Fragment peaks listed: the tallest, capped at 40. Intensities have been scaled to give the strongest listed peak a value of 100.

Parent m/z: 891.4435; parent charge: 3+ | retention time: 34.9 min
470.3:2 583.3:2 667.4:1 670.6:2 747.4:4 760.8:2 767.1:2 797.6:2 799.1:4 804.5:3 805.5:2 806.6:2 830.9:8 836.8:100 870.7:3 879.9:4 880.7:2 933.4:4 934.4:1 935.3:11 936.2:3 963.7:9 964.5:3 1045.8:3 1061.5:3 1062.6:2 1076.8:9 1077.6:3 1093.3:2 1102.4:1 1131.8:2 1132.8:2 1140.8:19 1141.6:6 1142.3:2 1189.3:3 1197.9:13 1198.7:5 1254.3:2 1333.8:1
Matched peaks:
- 747.4: y(7)
- 804.5: y(8) +G
- 933.4: y(9) +E
- 1061.5: y(10) +K
- 767.1: y(16)(2+)
- 1045.8: y(21)(2+)
- 583.3: b(5)
- 870.7: b(17)(2+)
- 935.3: b(18)(2+) +E
- 963.7: b(19)(2+) +G
- 1076.8: b(21)(2+) +PE
- 1140.8: b(23)(2+) +GA
- 1197.9: b(24)(2+) +N
- 1131.8: b(23)-H2O(2+)
- 805.5: y(8) M+1
- 934.4: y(9) M+1
- 1062.6: y(10) M+1
Candidates, best first:
- NQNLLTQQSIGAAGSQKEGPEGANLF - 90%
Bonds covered: 9 of 25
From protein: CUGBP Elav-like family member 1 (CELF1, Q92879)
Location: 379-404
Measured neutral mass: 2671.309 Da

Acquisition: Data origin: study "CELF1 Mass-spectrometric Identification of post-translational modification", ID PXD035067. This one is from Homo sapiens. Experimental condition: strain: MCF-10A; material: cells, GFP-CELF1 immunoprecipitate gel band; genotype: overexpression of GFP-tagged wild-type CELF1; extract: chymotrypsin digest. Proteolytic enzyme: chymotrypsin. The peptide ions were fragmented by CID; the mass spectrometer was Orbitrap Fusion Lumos. Fragments were measured at unit resolution, so match them within 0.5 m/z.